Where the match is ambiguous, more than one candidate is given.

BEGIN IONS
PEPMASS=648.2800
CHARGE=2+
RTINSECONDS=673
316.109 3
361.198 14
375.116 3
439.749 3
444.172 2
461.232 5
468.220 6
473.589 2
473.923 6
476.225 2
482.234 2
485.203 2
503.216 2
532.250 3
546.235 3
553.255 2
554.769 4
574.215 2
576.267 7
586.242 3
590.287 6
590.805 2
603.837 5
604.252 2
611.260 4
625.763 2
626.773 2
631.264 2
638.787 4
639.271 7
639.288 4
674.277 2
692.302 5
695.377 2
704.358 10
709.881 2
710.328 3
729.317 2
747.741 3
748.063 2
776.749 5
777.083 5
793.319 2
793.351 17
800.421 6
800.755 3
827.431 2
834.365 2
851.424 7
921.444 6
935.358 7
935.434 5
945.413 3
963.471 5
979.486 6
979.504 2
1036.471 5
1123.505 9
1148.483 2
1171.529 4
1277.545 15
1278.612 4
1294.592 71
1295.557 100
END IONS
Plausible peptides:
#1 (cam)-DSDKTDTDWR [0.50]
#2 D(cam)SDKTDTDWR [0.40]
Neutral mass: 1294.545 Da
Interpreted peaks, assuming the first:
361.20 → y2
375.12 → b3
461.23 → y7^2
476.23 → y3
485.20 → b4-H2O
503.22 → b4
553.26 → y9-H2O^2
576.27 → a5
586.24 → b5-H2O
604.25 → b5
639.27 → prec-H2O^2
692.30 → y5
793.35 → y6
921.44 → y7
935.36 → b8
1036.47 → y8
1123.51 → y9
1295.56 → prec

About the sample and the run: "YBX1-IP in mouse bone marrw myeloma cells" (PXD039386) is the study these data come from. Sample source (organism): Mus musculus. Sample conditions: material: bone marrow myeloma cells; treatment: immunoprecipitation with anti-YBX1 antibody; extract: YBX1 immunoprecipitate, in-gel trypsin digest. Cleavage enzyme: trypsin. Instrument = Q Exactive HF; fragmentation = CID.